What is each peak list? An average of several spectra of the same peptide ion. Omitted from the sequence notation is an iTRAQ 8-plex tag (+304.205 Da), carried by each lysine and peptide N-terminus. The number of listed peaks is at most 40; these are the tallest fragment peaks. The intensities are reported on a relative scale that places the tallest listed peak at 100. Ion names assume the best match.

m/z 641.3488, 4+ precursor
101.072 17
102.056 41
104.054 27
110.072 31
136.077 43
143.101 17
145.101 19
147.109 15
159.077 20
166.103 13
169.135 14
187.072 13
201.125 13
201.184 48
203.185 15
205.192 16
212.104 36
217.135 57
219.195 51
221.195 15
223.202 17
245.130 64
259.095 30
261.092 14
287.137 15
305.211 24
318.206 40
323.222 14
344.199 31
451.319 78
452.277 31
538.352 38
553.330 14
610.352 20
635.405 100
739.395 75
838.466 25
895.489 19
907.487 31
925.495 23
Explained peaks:
ion	m/z
y1	451.319
y2	538.352
y3	635.405
y3²⁺	318.206
y5	895.489
b2	553.330
b3	610.352
b4	739.395
b5	838.466
b6	925.495
b6-H2O	907.487
internal-TG	159.077
internal-GE	187.072
internal-SL	201.125
internal-PF-CO	217.135
internal-PF	245.130
internal-ME	261.092
internal-TGQ	287.137
internal-PFV	344.199
Q immonium	101.072
E immonium	102.056
M immonium	104.054
tag ion	305.211
Matches: {"FTGEVSLTGQPFVMEPSK": "99%"}
Formula: C102[13C]14H184N26[15N]2O34S
Calculated monoisotopic mass: 2561.3661 Da
Share of listed intensity explained: 65%
Backbone bonds with an ion: 9 of 17
Stretches of unproven order: F1-T2, L7-V13, M14-E15

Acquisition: The sample comes from Escherichia coli. Fragmentation technique: HCD.